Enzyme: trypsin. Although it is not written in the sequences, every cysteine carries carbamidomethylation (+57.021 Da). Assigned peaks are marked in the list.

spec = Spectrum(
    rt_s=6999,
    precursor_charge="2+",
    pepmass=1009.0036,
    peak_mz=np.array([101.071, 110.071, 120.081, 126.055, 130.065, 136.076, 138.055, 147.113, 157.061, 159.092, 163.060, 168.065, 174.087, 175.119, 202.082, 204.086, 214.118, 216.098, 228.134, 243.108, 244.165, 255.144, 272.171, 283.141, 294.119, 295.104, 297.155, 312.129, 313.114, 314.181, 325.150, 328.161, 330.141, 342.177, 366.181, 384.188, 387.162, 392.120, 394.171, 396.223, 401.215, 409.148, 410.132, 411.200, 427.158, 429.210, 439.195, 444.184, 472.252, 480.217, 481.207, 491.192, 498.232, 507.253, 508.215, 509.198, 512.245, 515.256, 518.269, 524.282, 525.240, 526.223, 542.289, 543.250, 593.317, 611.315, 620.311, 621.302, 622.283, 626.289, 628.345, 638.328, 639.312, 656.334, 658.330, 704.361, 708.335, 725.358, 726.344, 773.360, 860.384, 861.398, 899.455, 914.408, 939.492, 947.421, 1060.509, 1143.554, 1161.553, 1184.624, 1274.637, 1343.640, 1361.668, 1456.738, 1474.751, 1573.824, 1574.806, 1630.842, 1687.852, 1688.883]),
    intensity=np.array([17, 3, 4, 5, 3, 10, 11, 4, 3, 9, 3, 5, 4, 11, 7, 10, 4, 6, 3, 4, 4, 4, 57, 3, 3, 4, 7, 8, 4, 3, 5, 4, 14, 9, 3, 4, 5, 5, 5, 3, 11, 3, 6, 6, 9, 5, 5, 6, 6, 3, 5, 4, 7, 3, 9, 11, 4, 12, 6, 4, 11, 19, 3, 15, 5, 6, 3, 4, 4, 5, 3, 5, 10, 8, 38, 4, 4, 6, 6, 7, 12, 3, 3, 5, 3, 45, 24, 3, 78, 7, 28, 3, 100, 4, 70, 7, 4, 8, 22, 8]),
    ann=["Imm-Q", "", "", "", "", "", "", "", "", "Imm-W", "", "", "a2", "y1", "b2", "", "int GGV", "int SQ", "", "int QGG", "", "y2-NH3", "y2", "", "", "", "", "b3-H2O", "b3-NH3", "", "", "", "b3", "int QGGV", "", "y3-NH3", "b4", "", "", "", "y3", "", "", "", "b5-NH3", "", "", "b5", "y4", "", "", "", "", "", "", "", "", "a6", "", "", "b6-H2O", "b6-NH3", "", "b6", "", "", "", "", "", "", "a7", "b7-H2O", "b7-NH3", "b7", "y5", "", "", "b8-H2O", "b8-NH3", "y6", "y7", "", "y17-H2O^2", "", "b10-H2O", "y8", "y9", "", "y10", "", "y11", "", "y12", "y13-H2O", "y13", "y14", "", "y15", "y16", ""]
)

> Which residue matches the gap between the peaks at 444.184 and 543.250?
A difference of 99.066 is observed; it matches valine (V), residue mass 99.068.

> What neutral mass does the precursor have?
First m/z − 1.00728, then × 2: 2015.993 Da.

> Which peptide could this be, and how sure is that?
NSQGGVISITISSDWAEPR [99%]

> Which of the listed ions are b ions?
b2, b3, b4, b5, b6 and b7.

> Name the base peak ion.
m/z 1361.668 is identified as y12, representing the last 12 residues (SITISSDWAEPR), charge 1+.